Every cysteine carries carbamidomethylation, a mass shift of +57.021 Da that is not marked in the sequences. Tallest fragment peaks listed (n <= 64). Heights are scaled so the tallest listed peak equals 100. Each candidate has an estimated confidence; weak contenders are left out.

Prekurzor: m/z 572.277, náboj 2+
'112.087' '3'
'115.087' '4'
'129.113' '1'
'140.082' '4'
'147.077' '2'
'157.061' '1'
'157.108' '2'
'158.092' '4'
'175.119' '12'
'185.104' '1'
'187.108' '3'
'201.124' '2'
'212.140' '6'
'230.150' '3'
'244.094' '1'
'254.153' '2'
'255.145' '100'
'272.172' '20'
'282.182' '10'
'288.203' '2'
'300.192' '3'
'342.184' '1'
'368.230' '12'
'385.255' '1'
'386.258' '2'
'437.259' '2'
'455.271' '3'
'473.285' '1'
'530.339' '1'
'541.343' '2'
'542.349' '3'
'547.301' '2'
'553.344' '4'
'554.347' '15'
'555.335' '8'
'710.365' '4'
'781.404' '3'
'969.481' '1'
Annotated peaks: y1 at 175.12, y2 at 288.20, y4 at 547.30, y5 at 710.37, y6 at 781.40, y8 at 969.48, y1-H2O at 157.11, y1-NH3 at 158.09, b2-H2O at 157.06, b3-H2O at 244.09, a2 at 147.08, Imm-R-NH3 at 112.09, Imm-R at 129.11
Best candidate: SSSTAYMQLR
How sure: 90%
Alternatives: none
Mods: none; Chemical formula: C47H78N14O17S; Theoretical neutral mass: 1142.5390 Da; Share of listed intensity explained: 16%; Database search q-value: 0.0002; Measured neutral mass: 1142.539 Da; Stretches of unproven order: S3-T4, M7-Q8

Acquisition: The peptides result from digestion with trypsin. Instrument | Orbitrap Fusion. Processing: isotope clusters collapsed and converted to charge 1; other peaks left as measured.